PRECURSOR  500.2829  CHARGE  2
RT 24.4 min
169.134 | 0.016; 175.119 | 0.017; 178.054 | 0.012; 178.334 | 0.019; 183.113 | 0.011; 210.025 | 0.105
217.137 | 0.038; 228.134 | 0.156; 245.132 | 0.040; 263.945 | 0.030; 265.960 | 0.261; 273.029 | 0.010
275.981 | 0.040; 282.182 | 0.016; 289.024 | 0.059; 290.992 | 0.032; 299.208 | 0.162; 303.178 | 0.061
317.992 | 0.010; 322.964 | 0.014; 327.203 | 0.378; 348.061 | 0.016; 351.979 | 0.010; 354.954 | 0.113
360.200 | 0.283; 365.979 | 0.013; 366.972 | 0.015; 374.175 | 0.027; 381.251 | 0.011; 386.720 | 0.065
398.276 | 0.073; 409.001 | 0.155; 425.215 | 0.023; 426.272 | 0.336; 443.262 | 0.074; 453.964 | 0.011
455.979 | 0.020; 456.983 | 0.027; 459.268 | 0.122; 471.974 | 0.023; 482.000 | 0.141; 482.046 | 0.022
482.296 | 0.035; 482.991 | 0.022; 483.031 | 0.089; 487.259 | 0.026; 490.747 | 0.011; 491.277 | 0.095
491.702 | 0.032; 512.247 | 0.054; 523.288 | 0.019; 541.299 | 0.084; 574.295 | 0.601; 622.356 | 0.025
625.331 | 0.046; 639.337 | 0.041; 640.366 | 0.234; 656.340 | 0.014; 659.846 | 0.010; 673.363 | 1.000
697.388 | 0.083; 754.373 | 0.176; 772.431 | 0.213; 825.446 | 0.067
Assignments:
m/z 175.119: y1 +R
m/z 303.178: y2 +Q
m/z 360.200: y3 +G
m/z 459.268: y4 +V
m/z 574.295: y5 +D
m/z 673.363: y6 +V
m/z 772.431: y7 +V
m/z 386.720: y7 2+
m/z 443.262: y8 2+ +L
m/z 228.134: b3 +GGL
m/z 327.203: b4 +V
m/z 426.272: b5 +V
m/z 541.299: b6 +D
m/z 640.366: b7 +V
m/z 697.388: b8 +G
m/z 825.446: b9 +Q
m/z 656.340: y6-NH3
m/z 523.288: b6-H2O
m/z 622.356: b7-H2O
m/z 299.208: a4
m/z 398.276: a5
m/z 491.277: p-H2O 2+
Rank 1: GGLVVDVGQR
Chance of being right: 0.99
Other possibilities: nothing close
Precursor error: +0.4 ppm; Explained intensity: 69%; Bond coverage: 8 of 9; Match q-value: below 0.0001; Protein match: Small ribosomal subunit protein bS1 (rpsA, Q99U14); Protein positions: 121-130; Taxon: Staphylococcus aureus; Residues the ladder does not order: none

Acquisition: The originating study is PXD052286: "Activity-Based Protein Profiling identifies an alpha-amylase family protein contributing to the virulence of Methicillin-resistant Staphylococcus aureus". The material is from Staphylococcus aureus. Recorded for this sample: strain: USA300 JE2; material: cells; medium: tryptic soy agar with 100 mM MgCl2; time: 24 h growth; extract: streptavidin enrichment of probe-labelled proteins. The protease used was trypsin. Precursors were fragmented using CID; instrument: LTQ Orbitrap.